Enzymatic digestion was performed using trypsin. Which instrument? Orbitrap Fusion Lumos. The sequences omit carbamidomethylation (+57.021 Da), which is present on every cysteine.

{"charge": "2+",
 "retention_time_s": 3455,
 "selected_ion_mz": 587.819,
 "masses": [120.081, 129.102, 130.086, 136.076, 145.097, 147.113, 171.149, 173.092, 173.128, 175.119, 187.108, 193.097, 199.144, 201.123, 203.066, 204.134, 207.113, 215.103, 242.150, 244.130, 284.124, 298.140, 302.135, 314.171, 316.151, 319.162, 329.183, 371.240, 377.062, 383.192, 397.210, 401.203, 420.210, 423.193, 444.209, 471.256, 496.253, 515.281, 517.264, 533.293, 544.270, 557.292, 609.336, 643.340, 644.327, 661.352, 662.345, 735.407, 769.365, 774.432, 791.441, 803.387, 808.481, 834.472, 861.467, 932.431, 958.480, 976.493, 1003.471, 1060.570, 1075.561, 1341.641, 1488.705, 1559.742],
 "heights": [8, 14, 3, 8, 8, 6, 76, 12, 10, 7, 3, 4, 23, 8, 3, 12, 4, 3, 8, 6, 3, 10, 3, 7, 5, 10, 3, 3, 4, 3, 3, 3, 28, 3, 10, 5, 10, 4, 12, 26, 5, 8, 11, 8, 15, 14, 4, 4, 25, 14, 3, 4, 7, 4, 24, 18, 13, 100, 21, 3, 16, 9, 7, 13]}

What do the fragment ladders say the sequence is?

Neutral precursor mass: 1173.623 Da, from m/z 587.819 at charge 2+.

y series read C-terminus first; origin at water plus a proton (19.018):
y1 147.113: +128.095 = K
y2 204.134: +57.021 = G
y3 319.162: +115.028 = D
y4 420.210: +101.048 = T
y5 533.293: +113.083 = L/I
y6 661.352: +128.059 = Q
y7 774.432: +113.080 = L/I
y8 861.467: +87.035 = S
y9 976.493: +115.026 = D
y10 1075.561: +99.068 = V
MH+ - last y ion: 99.07 = V

With a proton (1.007) as the starting point, the b ladder from the N-terminus reads:
b2 199.144: +198.137 = tentatively V + V
b3 314.171: +115.027 = D
b4 401.203: +87.032 = S

The sequence assigned to this spectrum is VVDSLQLTDGK, and its computed mass is 1173.624 Da. The steps do not tell L from I, so the letters chosen there are not shown by the ladders.

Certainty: near certain
Peaks accounted for: y1-H2O 129.102; y1-NH3 130.086; y1 147.113; a2 171.149; int SL-CO 173.128; y2-NH3 187.108; b2 199.144; int SL 201.123; int DS 203.066; y2 204.134; int VD 215.103; int LQ 242.150; int DSL-H2O 298.140; y3-NH3 302.135; b3 314.171; int DSL 316.151; y3 319.162; int SLQ 329.183; b4-H2O 383.192; b4 401.203; y4 420.210; int DSLQ 444.209; y5-H2O 515.281; y5 533.293; y6-H2O 643.340; y6-NH3 644.327; y6 661.352; y7 774.432; y8 861.467; y9-H2O 958.480; y9 976.493; y10 1075.561
Another precursor seems to contribute: TAAYCLSAYR [z=2] - b2 173.092; y1 175.119; b3 244.130; y4 496.253; y5 609.336; y6 769.365; y7 932.431; y8 1003.471